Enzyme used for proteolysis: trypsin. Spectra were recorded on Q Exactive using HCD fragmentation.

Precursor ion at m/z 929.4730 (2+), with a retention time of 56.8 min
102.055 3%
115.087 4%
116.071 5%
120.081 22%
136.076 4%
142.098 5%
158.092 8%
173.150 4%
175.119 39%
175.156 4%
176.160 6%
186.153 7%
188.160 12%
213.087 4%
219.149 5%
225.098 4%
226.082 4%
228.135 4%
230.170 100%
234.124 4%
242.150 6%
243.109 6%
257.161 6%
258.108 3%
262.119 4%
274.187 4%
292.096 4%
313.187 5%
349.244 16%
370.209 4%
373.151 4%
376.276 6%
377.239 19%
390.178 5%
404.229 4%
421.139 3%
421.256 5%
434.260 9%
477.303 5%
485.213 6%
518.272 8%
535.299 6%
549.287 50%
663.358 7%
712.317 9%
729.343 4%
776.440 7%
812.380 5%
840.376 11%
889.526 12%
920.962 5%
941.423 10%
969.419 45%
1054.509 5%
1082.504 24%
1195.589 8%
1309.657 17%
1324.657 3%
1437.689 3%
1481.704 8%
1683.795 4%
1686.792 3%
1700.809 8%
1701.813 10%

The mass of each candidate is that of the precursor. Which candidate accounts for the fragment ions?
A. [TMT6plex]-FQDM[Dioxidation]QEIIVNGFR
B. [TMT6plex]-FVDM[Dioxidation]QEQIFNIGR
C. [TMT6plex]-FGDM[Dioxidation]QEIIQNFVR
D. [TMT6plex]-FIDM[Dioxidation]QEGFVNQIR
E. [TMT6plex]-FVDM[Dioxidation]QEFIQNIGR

[TMT6plex]-FGDM[Dioxidation]QEIIQNFVR, choice C.

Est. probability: 90%
Fragment annotation: y1 +R at 175.12 | y2 +V at 274.19 | y3 +F at 421.26 | y4 +N at 535.30 | y5 +Q at 663.36 | y6 +I at 776.44 | y7 +I at 889.53 | y10 +M[Dioxidation]QE at 1309.66 | y12 +GD at 1481.70 | b1 +[TMT6plex]-F at 377.24 | b2 +G at 434.26 | b3 +D at 549.29 | b4 +M[Dioxidation] at 712.32 | b5 +Q at 840.38 | b6 +E at 969.42 | b7 +I at 1082.50 | b8 +I at 1195.59 | b10 +QN at 1437.69 | y1-NH3 at 158.09 | y2-NH3 at 257.16 | y3-NH3 at 404.23 | y4-NH3 at 518.27 | a1 at 349.24 | a5 at 812.38 | a6 at 941.42 | a7 at 1054.51 | precursor-NH3 2+ at 920.96 | int NF-CO at 234.12 | int IQ at 242.15 | int QN at 243.11 | int QE at 258.11 | int NF at 262.12 | int M[Dioxidation]Q at 292.10 | int QNF at 390.18 | int M[Dioxidation]QE at 421.14 | imm. E at 102.06 | imm. F at 120.08 | whole tag at 230.17